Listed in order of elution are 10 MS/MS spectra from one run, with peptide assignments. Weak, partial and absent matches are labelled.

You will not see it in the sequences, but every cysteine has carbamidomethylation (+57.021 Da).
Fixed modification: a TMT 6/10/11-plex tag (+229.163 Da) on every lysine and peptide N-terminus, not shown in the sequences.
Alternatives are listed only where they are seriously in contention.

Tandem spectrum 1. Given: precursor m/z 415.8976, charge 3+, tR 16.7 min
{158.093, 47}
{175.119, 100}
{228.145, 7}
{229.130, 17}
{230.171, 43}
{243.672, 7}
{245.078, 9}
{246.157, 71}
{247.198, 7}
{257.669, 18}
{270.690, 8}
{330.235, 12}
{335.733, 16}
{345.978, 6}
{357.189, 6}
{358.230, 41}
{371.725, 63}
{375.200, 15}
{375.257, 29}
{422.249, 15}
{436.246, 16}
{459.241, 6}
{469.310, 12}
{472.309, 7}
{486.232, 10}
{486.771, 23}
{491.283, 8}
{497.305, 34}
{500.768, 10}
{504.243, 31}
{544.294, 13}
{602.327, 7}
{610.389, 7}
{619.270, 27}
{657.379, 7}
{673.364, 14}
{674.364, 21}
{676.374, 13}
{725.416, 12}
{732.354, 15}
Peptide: QRLDEEAR
ID confidence: almost certain, 99%
Mods: only the fixed ones; Bond coverage: 7 of 7; Order not shown by the fragments: none
Peak labels:
{158.093, 47} y1-NH3
{175.119, 100} y1
{228.145, 7} y2-H2O
{229.130, 17} y2-NH3
{230.171, 43} tag ion
{243.672, 7} n/a
{245.078, 9} internal DE
{246.157, 71} y2
{247.198, 7} n/a
{257.669, 18} b2²⁺
{270.690, 8} n/a
{330.235, 12} a1
{335.733, 16} n/a
{345.978, 6} n/a
{357.189, 6} y3-H2O
{358.230, 41} b1
{371.725, 63} b4²⁺
{375.200, 15} y3
{375.257, 29} n/a
{422.249, 15} n/a
{436.246, 16} b5²⁺
{459.241, 6} n/a
{469.310, 12} n/a
{472.309, 7} n/a
{486.232, 10} y4-H2O
{486.771, 23} n/a
{491.283, 8} n/a
{497.305, 34} b2-NH3
{500.768, 10} b6²⁺
{504.243, 31} y4
{544.294, 13} n/a
{602.327, 7} n/a
{610.389, 7} b3-NH3
{619.270, 27} y5
{657.379, 7} n/a
{673.364, 14} n/a
{674.364, 21} n/a
{676.374, 13} n/a
{725.416, 12} b4-NH3
{732.354, 15} y6

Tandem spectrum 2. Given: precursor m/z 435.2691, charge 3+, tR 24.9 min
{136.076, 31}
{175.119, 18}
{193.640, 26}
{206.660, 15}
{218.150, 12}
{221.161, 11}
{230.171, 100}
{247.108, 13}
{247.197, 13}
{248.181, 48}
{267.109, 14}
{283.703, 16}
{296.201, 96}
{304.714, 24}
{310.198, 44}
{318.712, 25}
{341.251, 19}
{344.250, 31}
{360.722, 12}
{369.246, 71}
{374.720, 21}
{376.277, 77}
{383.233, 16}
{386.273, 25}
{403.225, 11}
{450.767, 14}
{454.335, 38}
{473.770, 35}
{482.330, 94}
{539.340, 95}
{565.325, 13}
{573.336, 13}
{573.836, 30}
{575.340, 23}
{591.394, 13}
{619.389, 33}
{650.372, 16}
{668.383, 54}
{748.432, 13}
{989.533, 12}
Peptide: RLGADWK
ID confidence: more likely than not, 75%
Alternative assignments: RLWAGDK, less likely, 20%
Another sequence also explains some of the peaks.
Peak labels (first sequence):
{136.076, 31} n/a
{175.119, 18} n/a
{193.640, 26} b1²⁺
{206.660, 15} n/a
{218.150, 12} n/a
{221.161, 11} n/a
{230.171, 100} tag ion
{247.108, 13} n/a
{247.197, 13} n/a
{248.181, 48} n/a
{267.109, 14} n/a
{283.703, 16} n/a
{296.201, 96} n/a
{304.714, 24} n/a
{310.198, 44} n/a
{318.712, 25} n/a
{341.251, 19} n/a
{344.250, 31} n/a
{360.722, 12} n/a
{369.246, 71} n/a
{374.720, 21} n/a
{376.277, 77} y1
{383.233, 16} n/a
{386.273, 25} b1
{403.225, 11} y5²⁺
{450.767, 14} y6-H2O²⁺
{454.335, 38} n/a
{473.770, 35} n/a
{482.330, 94} b2-NH3
{539.340, 95} n/a
{565.325, 13} n/a
{573.336, 13} n/a
{573.836, 30} n/a
{575.340, 23} n/a
{591.394, 13} n/a
{619.389, 33} n/a
{650.372, 16} n/a
{668.383, 54} n/a
{748.432, 13} n/a
{989.533, 12} n/a

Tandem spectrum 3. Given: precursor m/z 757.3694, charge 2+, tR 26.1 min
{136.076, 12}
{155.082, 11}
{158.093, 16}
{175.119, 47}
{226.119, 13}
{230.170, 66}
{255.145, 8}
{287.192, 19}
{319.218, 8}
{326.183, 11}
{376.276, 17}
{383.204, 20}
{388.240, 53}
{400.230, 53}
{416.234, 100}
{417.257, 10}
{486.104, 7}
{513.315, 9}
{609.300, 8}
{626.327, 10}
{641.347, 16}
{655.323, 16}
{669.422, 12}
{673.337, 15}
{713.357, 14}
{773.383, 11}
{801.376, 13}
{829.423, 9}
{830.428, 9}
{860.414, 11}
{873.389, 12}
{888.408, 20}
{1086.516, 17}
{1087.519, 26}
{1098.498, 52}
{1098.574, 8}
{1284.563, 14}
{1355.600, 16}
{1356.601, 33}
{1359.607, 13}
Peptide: GEPQCSPEGPAR
ID confidence: almost certain, 99%
Mods: only the fixed ones; Bond coverage: 7 of 11; Order not shown by the fragments: P3-Q4, P7-E8, G9-A11
Peak labels:
{136.076, 12} n/a
{155.082, 11} internal GP
{158.093, 16} y1-NH3
{175.119, 47} y1
{226.119, 13} internal PQ
{230.170, 66} tag ion
{255.145, 8} n/a
{287.192, 19} b1
{319.218, 8} n/a
{326.183, 11} y3-NH3
{376.276, 17} n/a
{383.204, 20} y4-NH3
{388.240, 53} a2
{400.230, 53} y4
{416.234, 100} b2
{417.257, 10} n/a
{486.104, 7} n/a
{513.315, 9} n/a
{609.300, 8} y6-NH3
{626.327, 10} y6
{641.347, 16} b4
{655.323, 16} n/a
{669.422, 12} n/a
{673.337, 15} n/a
{713.357, 14} y7
{773.383, 11} a5
{801.376, 13} b5
{829.423, 9} n/a
{830.428, 9} n/a
{860.414, 11} a6
{873.389, 12} y8
{888.408, 20} b6
{1086.516, 17} n/a
{1087.519, 26} n/a
{1098.498, 52} y10
{1098.574, 8} n/a
{1284.563, 14} n/a
{1355.600, 16} n/a
{1356.601, 33} n/a
{1359.607, 13} n/a

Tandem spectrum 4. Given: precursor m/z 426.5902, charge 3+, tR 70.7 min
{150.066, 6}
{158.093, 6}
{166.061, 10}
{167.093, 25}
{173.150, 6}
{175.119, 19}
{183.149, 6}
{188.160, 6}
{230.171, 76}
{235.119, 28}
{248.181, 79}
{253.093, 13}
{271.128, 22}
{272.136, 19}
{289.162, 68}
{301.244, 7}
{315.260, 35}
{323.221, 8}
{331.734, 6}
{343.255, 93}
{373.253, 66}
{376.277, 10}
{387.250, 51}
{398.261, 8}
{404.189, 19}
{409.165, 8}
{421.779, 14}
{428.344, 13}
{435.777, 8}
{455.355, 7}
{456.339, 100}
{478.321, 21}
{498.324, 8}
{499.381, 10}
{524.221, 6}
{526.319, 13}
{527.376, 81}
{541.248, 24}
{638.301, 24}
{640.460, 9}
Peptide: IIALPHDNR
ID confidence: almost certain, 99%
Mods: only the fixed ones; Bond coverage: 8 of 8; Order not shown by the fragments: none
Peak labels:
{150.066, 6} n/a
{158.093, 6} y1-NH3
{166.061, 10} n/a
{167.093, 25} n/a
{173.150, 6} n/a
{175.119, 19} y1
{183.149, 6} n/a
{188.160, 6} n/a
{230.171, 76} tag ion
{235.119, 28} internal PH
{248.181, 79} n/a
{253.093, 13} internal HD
{271.128, 22} y4²⁺
{272.136, 19} y2-NH3
{289.162, 68} y2
{301.244, 7} n/a
{315.260, 35} a1
{323.221, 8} n/a
{331.734, 6} n/a
{343.255, 93} b1
{373.253, 66} n/a
{376.277, 10} n/a
{387.250, 51} n/a
{398.261, 8} n/a
{404.189, 19} y3
{409.165, 8} n/a
{421.779, 14} n/a
{428.344, 13} a2
{435.777, 8} n/a
{455.355, 7} n/a
{456.339, 100} b2
{478.321, 21} n/a
{498.324, 8} n/a
{499.381, 10} a3
{524.221, 6} y4-NH3
{526.319, 13} n/a
{527.376, 81} b3
{541.248, 24} y4
{638.301, 24} y5
{640.460, 9} b4

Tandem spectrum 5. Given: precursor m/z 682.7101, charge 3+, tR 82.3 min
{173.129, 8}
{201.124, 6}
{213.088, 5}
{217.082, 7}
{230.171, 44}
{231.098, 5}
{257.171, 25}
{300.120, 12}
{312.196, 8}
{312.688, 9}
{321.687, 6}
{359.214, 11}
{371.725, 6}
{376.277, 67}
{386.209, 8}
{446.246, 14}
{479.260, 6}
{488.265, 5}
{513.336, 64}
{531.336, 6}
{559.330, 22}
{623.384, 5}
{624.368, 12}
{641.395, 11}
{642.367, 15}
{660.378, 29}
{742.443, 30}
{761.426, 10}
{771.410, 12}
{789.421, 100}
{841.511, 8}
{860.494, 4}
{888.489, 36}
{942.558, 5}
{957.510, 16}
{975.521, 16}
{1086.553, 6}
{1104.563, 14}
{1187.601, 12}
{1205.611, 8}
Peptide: ESLTEVSETVTQHK
ID confidence: almost certain, 99%
Mods: only the fixed ones; Bond coverage: 13 of 13; Order not shown by the fragments: none
Peak labels:
{173.129, 8} internal SL-CO
{201.124, 6} internal SL
{213.088, 5} internal TE-H2O
{217.082, 7} internal SE
{230.171, 44} tag ion
{231.098, 5} internal TE
{257.171, 25} y2²⁺
{300.120, 12} n/a
{312.196, 8} n/a
{312.688, 9} y3-NH3²⁺
{321.687, 6} n/a
{359.214, 11} b1
{371.725, 6} y4²⁺
{376.277, 67} y1
{386.209, 8} n/a
{446.246, 14} b2
{479.260, 6} n/a
{488.265, 5} n/a
{513.336, 64} y2
{531.336, 6} a3
{559.330, 22} b3
{623.384, 5} y3-H2O
{624.368, 12} y3-NH3
{641.395, 11} y3
{642.367, 15} b4-H2O
{660.378, 29} b4
{742.443, 30} y4
{761.426, 10} a5
{771.410, 12} b5-H2O
{789.421, 100} b5
{841.511, 8} y5
{860.494, 4} a6
{888.489, 36} b6
{942.558, 5} y6
{957.510, 16} b7-H2O
{975.521, 16} b7
{1086.553, 6} b8-H2O
{1104.563, 14} b8
{1187.601, 12} b9-H2O
{1205.611, 8} b9

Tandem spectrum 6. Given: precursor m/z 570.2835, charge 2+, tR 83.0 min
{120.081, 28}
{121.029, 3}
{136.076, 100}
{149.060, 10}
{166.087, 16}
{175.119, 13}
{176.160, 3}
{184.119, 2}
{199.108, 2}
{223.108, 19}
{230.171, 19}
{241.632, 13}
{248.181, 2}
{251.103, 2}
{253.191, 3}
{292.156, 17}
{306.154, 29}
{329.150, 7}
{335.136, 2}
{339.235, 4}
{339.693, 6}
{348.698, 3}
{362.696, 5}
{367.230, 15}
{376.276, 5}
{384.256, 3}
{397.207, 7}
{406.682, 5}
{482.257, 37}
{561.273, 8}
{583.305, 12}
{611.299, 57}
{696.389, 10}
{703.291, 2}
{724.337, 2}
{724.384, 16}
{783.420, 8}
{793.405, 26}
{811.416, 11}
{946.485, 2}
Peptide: HDELSYF
ID confidence: almost certain, 99%
Mods: only the fixed ones; Bond coverage: 6 of 6; Order not shown by the fragments: none
Peak labels:
{120.081, 28} imm. F
{121.029, 3} n/a
{136.076, 100} imm. Y
{149.060, 10} n/a
{166.087, 16} y1
{175.119, 13} n/a
{176.160, 3} n/a
{184.119, 2} n/a
{199.108, 2} n/a
{223.108, 19} internal SY-CO
{230.171, 19} tag ion
{241.632, 13} n/a
{248.181, 2} n/a
{251.103, 2} internal SY
{253.191, 3} n/a
{292.156, 17} n/a
{306.154, 29} n/a
{329.150, 7} y2
{335.136, 2} n/a
{339.235, 4} a1
{339.693, 6} n/a
{348.698, 3} n/a
{362.696, 5} b4²⁺
{367.230, 15} b1
{376.276, 5} n/a
{384.256, 3} n/a
{397.207, 7} b5-H2O²⁺
{406.682, 5} n/a
{482.257, 37} b2
{561.273, 8} p-H2O²⁺
{583.305, 12} a3
{611.299, 57} b3
{696.389, 10} a4
{703.291, 2} n/a
{724.337, 2} n/a
{724.384, 16} b4
{783.420, 8} a5
{793.405, 26} b5-H2O
{811.416, 11} b5
{946.485, 2} n/a

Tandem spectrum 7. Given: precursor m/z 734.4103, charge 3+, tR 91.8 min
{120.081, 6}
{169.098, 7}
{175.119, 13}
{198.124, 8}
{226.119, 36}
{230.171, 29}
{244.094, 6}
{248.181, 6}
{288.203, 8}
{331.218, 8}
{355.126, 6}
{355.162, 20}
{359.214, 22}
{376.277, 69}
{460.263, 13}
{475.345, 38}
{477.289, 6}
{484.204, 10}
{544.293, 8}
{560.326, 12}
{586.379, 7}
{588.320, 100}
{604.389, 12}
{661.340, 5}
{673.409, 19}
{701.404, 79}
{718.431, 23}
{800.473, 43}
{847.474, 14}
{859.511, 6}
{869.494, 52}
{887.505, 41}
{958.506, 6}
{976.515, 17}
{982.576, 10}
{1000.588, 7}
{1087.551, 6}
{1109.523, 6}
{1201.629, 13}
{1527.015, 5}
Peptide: ETQIVSLPQEENEVK
ID confidence: almost certain, 99%
Mods: only the fixed ones; Bond coverage: 13 of 14; Order not shown by the fragments: P8-Q9
Peak labels:
{120.081, 6} n/a
{169.098, 7} n/a
{175.119, 13} n/a
{198.124, 8} internal PQ-CO
{226.119, 36} internal PQ
{230.171, 29} tag ion
{244.094, 6} internal EN
{248.181, 6} n/a
{288.203, 8} n/a
{331.218, 8} a1
{355.126, 6} n/a
{355.162, 20} internal PQE
{359.214, 22} b1
{376.277, 69} y1
{460.263, 13} b2
{475.345, 38} y2
{477.289, 6} n/a
{484.204, 10} internal PQEE
{544.293, 8} n/a
{560.326, 12} a3
{586.379, 7} y3-H2O
{588.320, 100} b3
{604.389, 12} y3
{661.340, 5} n/a
{673.409, 19} a4
{701.404, 79} b4
{718.431, 23} y4
{800.473, 43} b5
{847.474, 14} y5
{859.511, 6} a6
{869.494, 52} b6-H2O
{887.505, 41} b6
{958.506, 6} y6-H2O
{976.515, 17} y6
{982.576, 10} b7-H2O
{1000.588, 7} b7
{1087.551, 6} y7-NH3
{1109.523, 6} n/a
{1201.629, 13} y8
{1527.015, 5} n/a

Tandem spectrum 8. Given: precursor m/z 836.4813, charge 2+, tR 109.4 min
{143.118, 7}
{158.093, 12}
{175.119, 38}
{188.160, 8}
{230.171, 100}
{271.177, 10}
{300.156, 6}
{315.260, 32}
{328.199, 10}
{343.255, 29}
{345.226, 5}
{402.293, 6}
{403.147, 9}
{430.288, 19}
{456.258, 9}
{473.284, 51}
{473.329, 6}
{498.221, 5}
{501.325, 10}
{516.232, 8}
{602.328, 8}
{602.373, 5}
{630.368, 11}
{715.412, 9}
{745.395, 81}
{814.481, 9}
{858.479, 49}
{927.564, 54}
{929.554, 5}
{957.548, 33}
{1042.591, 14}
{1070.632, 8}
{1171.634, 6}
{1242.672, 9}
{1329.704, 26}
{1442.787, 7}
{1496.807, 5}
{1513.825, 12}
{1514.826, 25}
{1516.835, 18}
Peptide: LSAEDLVLEGAGLR
ID confidence: almost certain, 99%
Mods: only the fixed ones; Bond coverage: 11 of 13; Order not shown by the fragments: G10-A11, G12-L13
Peak labels:
{143.118, 7} n/a
{158.093, 12} y1-NH3
{175.119, 38} y1
{188.160, 8} n/a
{230.171, 100} tag ion
{271.177, 10} y2-NH3
{300.156, 6} internal LEG
{315.260, 32} a1
{328.199, 10} y3-NH3
{343.255, 29} b1
{345.226, 5} y3
{402.293, 6} a2
{403.147, 9} internal SAED
{430.288, 19} b2
{456.258, 9} y5-NH3
{473.284, 51} y5
{473.329, 6} a3
{498.221, 5} n/a
{501.325, 10} b3
{516.232, 8} n/a
{602.328, 8} y6
{602.373, 5} a4
{630.368, 11} b4
{715.412, 9} y7
{745.395, 81} b5
{814.481, 9} y8
{858.479, 49} b6
{927.564, 54} y9
{929.554, 5} a7
{957.548, 33} b7
{1042.591, 14} y10
{1070.632, 8} b8
{1171.634, 6} y11
{1242.672, 9} y12
{1329.704, 26} y13
{1442.787, 7} n/a
{1496.807, 5} n/a
{1513.825, 12} n/a
{1514.826, 25} n/a
{1516.835, 18} n/a

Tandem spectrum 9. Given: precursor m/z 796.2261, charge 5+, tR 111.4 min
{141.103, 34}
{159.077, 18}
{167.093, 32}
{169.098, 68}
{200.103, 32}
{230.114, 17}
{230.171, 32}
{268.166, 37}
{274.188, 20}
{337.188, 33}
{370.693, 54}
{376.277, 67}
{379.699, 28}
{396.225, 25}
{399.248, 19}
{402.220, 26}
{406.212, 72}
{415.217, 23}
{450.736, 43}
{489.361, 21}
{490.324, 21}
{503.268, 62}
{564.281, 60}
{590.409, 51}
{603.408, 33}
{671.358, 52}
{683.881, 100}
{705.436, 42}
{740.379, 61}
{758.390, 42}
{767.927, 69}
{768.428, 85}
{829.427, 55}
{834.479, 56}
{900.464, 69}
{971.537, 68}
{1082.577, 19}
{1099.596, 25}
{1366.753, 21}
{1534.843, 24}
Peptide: GDTPASAASTGAAQIISAAGDTLSVPAPAVQHEDTIK
ID confidence: highly likely, 90%
Mods: only the fixed ones; Bond coverage: 15 of 36; Order not shown by the fragments: G1-D2, P4-A5, S9-V25, P26-A27, P28-V30
Peak labels:
{141.103, 34} internal PA-CO
{159.077, 18} internal AS
{167.093, 32} n/a
{169.098, 68} internal PA
{200.103, 32} internal AQ
{230.114, 17} internal ASA
{230.171, 32} tag ion
{268.166, 37} internal VPA
{274.188, 20} n/a
{337.188, 33} internal PAPA
{370.693, 54} n/a
{376.277, 67} y1
{379.699, 28} n/a
{396.225, 25} internal PAVQ
{399.248, 19} n/a
{402.220, 26} b2
{406.212, 72} n/a
{415.217, 23} n/a
{450.736, 43} n/a
{489.361, 21} y2
{490.324, 21} n/a
{503.268, 62} b3
{564.281, 60} n/a
{590.409, 51} y3
{603.408, 33} n/a
{671.358, 52} b5
{683.881, 100} y10²⁺
{705.436, 42} y4
{740.379, 61} b6-H2O
{758.390, 42} b6
{767.927, 69} y12²⁺
{768.428, 85} y12²⁺ 13C
{829.427, 55} b7
{834.479, 56} y5
{900.464, 69} b8
{971.537, 68} y6
{1082.577, 19} y7-NH3
{1099.596, 25} y7
{1366.753, 21} y10
{1534.843, 24} y12

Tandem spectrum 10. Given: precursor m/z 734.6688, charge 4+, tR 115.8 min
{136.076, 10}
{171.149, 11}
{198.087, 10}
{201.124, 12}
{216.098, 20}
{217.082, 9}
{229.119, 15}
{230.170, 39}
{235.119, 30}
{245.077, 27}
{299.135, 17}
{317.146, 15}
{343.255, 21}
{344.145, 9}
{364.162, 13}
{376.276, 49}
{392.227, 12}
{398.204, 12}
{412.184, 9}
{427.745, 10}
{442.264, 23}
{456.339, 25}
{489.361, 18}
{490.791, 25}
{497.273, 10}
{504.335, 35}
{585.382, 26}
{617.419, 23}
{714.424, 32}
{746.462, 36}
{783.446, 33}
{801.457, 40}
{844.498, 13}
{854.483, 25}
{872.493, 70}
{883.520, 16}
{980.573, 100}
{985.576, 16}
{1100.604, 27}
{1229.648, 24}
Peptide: LIEESAIDEVVVTNTIPHEIQK
ID confidence: almost certain, 99%
Mods: only the fixed ones; Bond coverage: 15 of 21; Order not shown by the fragments: V10-I16
Peak labels:
{136.076, 10} n/a
{171.149, 11} n/a
{198.087, 10} internal TN-H2O
{201.124, 12} internal VT
{216.098, 20} internal TN
{217.082, 9} internal ES
{229.119, 15} internal ID
{230.170, 39} tag ion
{235.119, 30} internal PH
{245.077, 27} internal DE
{299.135, 17} internal TNT-H2O
{317.146, 15} internal TNT
{343.255, 21} b1
{344.145, 9} internal DEV
{364.162, 13} internal PHE
{376.276, 49} y1
{392.227, 12} n/a
{398.204, 12} n/a
{412.184, 9} n/a
{427.745, 10} n/a
{442.264, 23} y5²⁺
{456.339, 25} b2
{489.361, 18} n/a
{490.791, 25} y6²⁺
{497.273, 10} n/a
{504.335, 35} y2
{585.382, 26} b3
{617.419, 23} y3
{714.424, 32} b4
{746.462, 36} y4
{783.446, 33} b5-H2O
{801.457, 40} b5
{844.498, 13} a6
{854.483, 25} b6-H2O
{872.493, 70} b6
{883.520, 16} y5
{980.573, 100} y6
{985.576, 16} b7
{1100.604, 27} b8
{1229.648, 24} b9

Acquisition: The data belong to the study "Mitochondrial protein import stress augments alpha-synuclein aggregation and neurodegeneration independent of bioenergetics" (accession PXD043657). The sample was prepared from Mus musculus. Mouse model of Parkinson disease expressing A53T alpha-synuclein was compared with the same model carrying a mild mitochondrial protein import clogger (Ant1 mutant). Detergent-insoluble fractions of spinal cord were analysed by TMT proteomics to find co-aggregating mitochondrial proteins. The sample: material: spinal cord, Triton X-100 insoluble fraction; extract: 0.5% Triton X-100 insoluble fraction. Digestion enzyme: trypsin. Data acquired on Orbitrap Fusion Lumos.